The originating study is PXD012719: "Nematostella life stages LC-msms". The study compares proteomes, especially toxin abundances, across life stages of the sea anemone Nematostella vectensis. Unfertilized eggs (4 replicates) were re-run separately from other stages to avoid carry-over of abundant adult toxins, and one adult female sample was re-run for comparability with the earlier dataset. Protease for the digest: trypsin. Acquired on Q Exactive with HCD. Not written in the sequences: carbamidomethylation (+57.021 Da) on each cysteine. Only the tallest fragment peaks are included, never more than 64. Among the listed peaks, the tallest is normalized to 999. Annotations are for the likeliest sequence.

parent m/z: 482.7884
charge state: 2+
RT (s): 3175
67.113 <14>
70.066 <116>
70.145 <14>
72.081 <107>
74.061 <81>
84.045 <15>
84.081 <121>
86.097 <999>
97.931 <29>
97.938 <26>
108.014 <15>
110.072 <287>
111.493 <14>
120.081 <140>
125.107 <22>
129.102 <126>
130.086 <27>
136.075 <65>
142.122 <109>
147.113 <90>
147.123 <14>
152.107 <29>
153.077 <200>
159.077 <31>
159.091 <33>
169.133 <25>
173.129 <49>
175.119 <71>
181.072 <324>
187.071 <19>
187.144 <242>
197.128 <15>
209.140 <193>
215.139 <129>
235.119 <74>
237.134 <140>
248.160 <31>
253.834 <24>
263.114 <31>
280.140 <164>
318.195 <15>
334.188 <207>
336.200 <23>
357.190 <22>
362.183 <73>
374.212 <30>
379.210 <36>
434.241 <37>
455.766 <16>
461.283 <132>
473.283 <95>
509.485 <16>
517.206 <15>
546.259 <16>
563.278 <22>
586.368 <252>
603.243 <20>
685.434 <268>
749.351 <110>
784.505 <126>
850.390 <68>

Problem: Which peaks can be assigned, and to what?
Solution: y1 at 175.119, y6 at 586.368, y7 at 685.434, y8 at 784.505, b1 at 181.072, b2 at 280.140, b3 at 379.210, a1 at 153.077, immonium V at 72.081, immonium L/I at 86.097, immonium H at 110.072

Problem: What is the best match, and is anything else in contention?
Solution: (carb)-HVVVGLAAR
ID confidence: very likely

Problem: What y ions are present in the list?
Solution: y1, y6, y7 and y8.

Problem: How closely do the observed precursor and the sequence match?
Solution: Error in ppm: +0.9 (calculated m/z 482.7880).

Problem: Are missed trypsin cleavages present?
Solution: The peptide contains none.